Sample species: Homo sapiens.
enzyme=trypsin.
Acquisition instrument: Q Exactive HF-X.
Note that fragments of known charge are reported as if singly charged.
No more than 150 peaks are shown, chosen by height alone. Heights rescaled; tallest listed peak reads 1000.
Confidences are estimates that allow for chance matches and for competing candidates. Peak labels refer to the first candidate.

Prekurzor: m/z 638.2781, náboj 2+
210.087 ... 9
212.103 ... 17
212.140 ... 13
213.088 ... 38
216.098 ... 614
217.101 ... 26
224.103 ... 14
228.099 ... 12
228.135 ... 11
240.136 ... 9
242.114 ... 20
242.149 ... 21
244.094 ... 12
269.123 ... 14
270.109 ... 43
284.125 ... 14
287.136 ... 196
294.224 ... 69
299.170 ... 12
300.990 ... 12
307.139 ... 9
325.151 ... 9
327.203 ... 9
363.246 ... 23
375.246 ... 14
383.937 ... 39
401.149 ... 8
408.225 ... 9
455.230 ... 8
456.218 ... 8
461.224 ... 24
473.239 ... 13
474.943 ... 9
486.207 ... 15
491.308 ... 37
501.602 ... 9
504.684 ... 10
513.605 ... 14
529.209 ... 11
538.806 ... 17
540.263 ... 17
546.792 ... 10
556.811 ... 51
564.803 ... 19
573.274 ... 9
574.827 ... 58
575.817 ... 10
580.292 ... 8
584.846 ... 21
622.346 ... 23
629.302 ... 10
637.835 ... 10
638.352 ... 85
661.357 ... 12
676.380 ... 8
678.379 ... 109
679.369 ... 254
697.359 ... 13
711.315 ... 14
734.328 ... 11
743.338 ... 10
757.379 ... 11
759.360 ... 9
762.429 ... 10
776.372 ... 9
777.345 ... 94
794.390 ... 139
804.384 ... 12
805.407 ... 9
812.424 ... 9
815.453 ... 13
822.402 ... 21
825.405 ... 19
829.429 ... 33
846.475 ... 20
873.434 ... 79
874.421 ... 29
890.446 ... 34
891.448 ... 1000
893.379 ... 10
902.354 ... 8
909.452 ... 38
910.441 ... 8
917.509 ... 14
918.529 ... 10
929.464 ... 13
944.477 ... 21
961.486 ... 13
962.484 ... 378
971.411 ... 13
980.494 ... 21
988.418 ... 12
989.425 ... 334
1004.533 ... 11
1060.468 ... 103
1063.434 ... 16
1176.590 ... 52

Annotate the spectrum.
294.224 [y(2)+ +LR[Label:13C(6)]]; 461.224 [y(3)+ +S[Phospho]]; 777.345 [y(6)+ +GMQ]; 989.425 [y(8)+ +PD]; 1060.468 [y(9)+ +A]; 216.098 [b(2)+ +SQ]; 287.136 [b(3)+ +A]; 363.246 [y(3)-H3PO4+]; 491.308 [y(4)-H3PO4+]; 622.346 [y(5)-H3PO4+]; 679.369 [y(6)-H3PO4+]; 794.390 [y(7)-H3PO4+]; 891.448 [y(8)-H3PO4+]; 971.411 [y(8)-H2O+]; 486.207 [y(8)-H2O++]; 962.484 [y(9)-H3PO4+]; 269.123 [b(3)-H2O+]; 270.109 [b(3)-NH3+]; 213.088 [internal PD]; 284.125 [internal APD]; 401.149 [internal PDGM]; 529.209 [internal PDGMQ]; 217.101 [b(2)+ isotope]

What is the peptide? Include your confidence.
SQAPDGMQS[Phospho]LR[Label:13C(6)] - 0.99

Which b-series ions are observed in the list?
b2 and b3.

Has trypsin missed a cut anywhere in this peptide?
It has none.